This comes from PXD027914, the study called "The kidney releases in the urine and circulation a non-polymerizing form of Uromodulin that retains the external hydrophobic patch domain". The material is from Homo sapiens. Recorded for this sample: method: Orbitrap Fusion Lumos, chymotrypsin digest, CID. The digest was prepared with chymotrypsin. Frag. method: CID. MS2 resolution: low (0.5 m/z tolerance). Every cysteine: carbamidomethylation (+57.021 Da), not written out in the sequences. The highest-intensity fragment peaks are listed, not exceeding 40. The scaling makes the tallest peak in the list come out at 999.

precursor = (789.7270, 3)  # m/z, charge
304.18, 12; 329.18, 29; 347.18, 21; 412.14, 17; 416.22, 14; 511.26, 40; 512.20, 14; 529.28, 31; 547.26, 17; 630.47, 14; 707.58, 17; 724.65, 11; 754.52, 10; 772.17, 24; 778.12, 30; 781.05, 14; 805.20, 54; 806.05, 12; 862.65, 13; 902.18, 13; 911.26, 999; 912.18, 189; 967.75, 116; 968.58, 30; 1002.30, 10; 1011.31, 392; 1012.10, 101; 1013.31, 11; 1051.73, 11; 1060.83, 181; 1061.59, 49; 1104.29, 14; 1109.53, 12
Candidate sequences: {"CSVSLPDTTFPVDRVERLEF": "99%"}
Monoisotopic mass: 2366.1576 Da | Error: +0.6 ppm | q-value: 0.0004 | Protein match: Olfactomedin-4 (OLFM4, Q6UX06) | Position in protein: 85-104 | Taxon: Homo sapiens | Measured neutral mass: 2366.159 Da | Residues the ladder does not order: C1-S2, P6-D7, T8-F20
What each peak is: b3-H2O = 329.18, b3 = 347.18, b5-H2O = 529.28, y13++ = 805.20, y15++ = 911.26, y16++ = 967.75, y17++ = 1011.31, y18++ = 1060.83